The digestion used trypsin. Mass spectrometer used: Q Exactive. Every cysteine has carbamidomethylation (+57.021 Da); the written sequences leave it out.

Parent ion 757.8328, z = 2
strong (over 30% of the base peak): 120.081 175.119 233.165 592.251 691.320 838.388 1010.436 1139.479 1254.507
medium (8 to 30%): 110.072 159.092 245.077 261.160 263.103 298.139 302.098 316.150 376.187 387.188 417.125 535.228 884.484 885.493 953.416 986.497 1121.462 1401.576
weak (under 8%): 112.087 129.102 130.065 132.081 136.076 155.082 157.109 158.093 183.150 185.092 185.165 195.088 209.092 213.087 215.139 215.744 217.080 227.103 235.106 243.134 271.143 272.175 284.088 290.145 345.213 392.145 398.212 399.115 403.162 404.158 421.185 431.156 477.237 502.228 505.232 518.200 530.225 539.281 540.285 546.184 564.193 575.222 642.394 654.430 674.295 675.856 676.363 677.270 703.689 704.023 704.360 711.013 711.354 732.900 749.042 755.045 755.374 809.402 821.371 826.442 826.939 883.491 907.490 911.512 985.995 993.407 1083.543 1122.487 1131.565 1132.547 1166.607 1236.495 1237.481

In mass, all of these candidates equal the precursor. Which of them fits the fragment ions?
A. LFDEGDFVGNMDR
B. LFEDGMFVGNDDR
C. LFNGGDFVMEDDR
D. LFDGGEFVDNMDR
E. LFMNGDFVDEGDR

The answer is A, LFDEGDFVGNMDR.

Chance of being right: 0.99
Ions assigned: {"imm(R-NH3)": 112.087, "imm(F)": 120.081, "y1-H2O": 157.109, "y1-NH3": 158.093, "y1": 175.119, "internal-DE-CO": 217.080, "a2": 233.165, "internal-FD-CO": 235.106, "internal-DE": 245.077, "b2": 261.160, "internal-FD": 263.103, "internal-VGN": 271.143, "internal-DEG-H2O": 284.088, "y2": 290.145, "internal-DEG": 302.098, "b3": 376.187, "internal-FDE": 392.145, "y3-NH3": 404.158, "internal-DEGD": 417.125, "y3": 421.185, "a4": 477.237, "b4": 505.232, "y4-NH3": 518.200, "y4": 535.228, "y5-NH3": 575.222, "y5": 592.251, "y6-NH3": 674.295, "y6": 691.320, "y7": 838.388, "y8": 953.416, "y9-NH3": 993.407, "y9": 1010.436, "y10-H2O": 1121.462, "y10": 1139.479, "y11-H2O": 1236.495, "y11-NH3": 1237.481, "y11": 1254.507, "y12": 1401.576}